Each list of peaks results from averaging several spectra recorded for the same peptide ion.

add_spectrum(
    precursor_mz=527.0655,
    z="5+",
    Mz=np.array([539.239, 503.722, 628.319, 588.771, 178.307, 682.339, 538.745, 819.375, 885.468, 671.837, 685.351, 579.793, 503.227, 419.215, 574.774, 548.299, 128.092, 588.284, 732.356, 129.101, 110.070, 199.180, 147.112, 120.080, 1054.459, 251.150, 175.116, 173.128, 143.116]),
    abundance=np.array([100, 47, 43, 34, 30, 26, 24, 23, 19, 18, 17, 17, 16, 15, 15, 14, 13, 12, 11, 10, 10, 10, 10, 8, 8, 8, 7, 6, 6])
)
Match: HIVM[+15.9949]HN[+0.9840]EQAVISPSWSIHSGVGTK (confidence 90%)
Explained intensity: 63%
Backbone bonds with an ion: 11 of 23
Source protein: 4-deoxy-L-threo-5-hexosulose-uronate ketol-isomerase (kduI, Q46938)
Position in protein: 228-251
Order not shown by the fragments: H1-I2, V3-Q8, S14-W15, S16-I17, S19-T23
Fragment matches: 110.07 [immonium H] | 129.10 [y1-H2O] | 147.11 [y1] | 251.15 [b2] | 419.22 [y12^3+] | 503.72 [b8^2+] | 539.24 [b9^2+] | 548.30 [y6] | 579.79 [y11^2+] | 588.77 [b10^2+] | 628.32 [y12^2+] | 671.84 [y13^2+] | 685.35 [y7] | 885.47 [y9]

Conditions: The material is from Escherichia coli. Precursor fragmentation: HCD.